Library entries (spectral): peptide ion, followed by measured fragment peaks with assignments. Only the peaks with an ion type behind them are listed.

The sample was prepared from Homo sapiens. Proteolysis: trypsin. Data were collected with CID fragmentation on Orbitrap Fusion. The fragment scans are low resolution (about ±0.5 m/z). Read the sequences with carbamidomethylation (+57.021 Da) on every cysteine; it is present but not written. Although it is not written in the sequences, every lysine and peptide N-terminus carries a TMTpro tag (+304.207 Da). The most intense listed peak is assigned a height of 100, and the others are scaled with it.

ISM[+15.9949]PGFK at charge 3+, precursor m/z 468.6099
- 299.77	5 "y2++"
- 375.34	8 "b4++"
- 376.74	100 "y4++"
- 403.84	98 "b5++"
- 418.33	4 "b1+"
- 450.29	4 "y5++"
- 451.31	97 "y1+"
- 452.26	18 "y1+ isotope"
- 477.44	53 "b6++"
- 487.26	2 "b2-H2O+"
- 505.33	2 "b2+"
- 598.39	22 "y2+"
- 599.35	6 "y2+ isotope"
- 634.37	2 "b3-H2O+"
- 652.34	63 "b3+"
- 653.34	19 "b3+ isotope"
- 752.42	8 "y4+"
- 753.40	3 "y4+ isotope"
- 806.45	18 "b5+"
- 807.47	6 "b5+ isotope"
Confidence in the match: 0.99